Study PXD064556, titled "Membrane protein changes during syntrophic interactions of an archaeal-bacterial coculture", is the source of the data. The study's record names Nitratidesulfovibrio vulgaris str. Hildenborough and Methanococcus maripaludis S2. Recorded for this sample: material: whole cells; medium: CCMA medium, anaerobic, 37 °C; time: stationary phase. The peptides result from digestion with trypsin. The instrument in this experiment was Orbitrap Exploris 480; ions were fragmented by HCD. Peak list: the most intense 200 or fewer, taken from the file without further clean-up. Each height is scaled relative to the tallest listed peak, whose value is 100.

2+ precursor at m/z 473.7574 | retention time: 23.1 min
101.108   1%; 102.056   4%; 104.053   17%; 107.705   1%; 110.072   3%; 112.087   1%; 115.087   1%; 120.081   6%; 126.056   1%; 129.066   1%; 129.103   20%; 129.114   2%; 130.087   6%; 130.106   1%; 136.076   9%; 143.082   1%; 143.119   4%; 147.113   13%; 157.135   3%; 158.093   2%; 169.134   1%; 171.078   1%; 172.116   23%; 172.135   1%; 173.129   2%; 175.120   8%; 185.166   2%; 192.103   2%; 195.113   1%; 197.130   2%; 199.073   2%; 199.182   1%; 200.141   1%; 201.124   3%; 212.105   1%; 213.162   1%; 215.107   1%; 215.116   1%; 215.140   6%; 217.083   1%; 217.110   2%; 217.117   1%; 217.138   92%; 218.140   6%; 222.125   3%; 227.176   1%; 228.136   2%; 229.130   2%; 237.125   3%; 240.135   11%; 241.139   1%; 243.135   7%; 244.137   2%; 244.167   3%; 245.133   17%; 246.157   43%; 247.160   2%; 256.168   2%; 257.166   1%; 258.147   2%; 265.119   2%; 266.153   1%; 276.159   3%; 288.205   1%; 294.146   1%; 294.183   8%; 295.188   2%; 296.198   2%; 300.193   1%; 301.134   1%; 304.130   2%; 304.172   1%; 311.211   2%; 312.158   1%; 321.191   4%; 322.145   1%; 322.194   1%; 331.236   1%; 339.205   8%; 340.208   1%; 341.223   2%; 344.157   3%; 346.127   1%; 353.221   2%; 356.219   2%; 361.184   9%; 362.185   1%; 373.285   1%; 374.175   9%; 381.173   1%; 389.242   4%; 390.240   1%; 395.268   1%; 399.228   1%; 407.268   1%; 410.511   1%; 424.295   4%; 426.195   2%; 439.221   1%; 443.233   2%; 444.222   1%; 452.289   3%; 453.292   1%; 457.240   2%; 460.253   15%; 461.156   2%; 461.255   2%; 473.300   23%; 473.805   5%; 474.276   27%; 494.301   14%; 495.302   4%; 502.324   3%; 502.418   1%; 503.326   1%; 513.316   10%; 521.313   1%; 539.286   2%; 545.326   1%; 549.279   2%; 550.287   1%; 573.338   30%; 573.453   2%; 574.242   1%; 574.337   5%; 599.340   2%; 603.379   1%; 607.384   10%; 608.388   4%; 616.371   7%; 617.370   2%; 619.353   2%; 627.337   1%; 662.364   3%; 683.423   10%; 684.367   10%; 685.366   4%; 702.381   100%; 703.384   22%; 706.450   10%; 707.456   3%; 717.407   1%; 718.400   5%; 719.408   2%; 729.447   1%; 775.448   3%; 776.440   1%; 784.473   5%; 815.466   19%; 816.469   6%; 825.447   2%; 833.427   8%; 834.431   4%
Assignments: 175.12 = y1; 246.16 = y2; 361.18 = y3; 460.25 = y4; 573.34 = y5; 702.38 = y6; 815.47 = y7; 245.13 = b2; 374.18 = b3; 158.09 = y1-NH3; 229.13 = y2-NH3; 344.16 = y3-NH3; 684.37 = y6-H2O; 399.23 = y7-H2O 2+; 217.14 = a2; 185.17 = internal IV-CO; 213.16 = internal IV; 215.14 = internal IE-CO; 243.14 = internal IE; 356.22 = internal IEI; 102.06 = imm. E; 104.05 = imm. M; 112.09 = imm. R-NH3; 129.11 = imm. R; 218.14 = a2 isotope; 244.14 = internal IE isotope; 247.16 = y2 isotope; 362.19 = y3 isotope; 461.26 = y4 isotope; 574.34 = y5 isotope; 685.37 = y6-H2O isotope; 703.38 = y6 isotope; 816.47 = y7 isotope
Peptide call: MIEIVDAR
Confidence in the match: 0.99
Modified residues: none
Chemical formula: C40H71N11O13S
Cleavages seen: 7 of 7
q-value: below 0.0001
From protein: DNA-directed RNA polymerase subunit Rpo1C (rpo1C, Q6LXI7)
Protein positions: 97-104
Taxon: Methanococcus maripaludis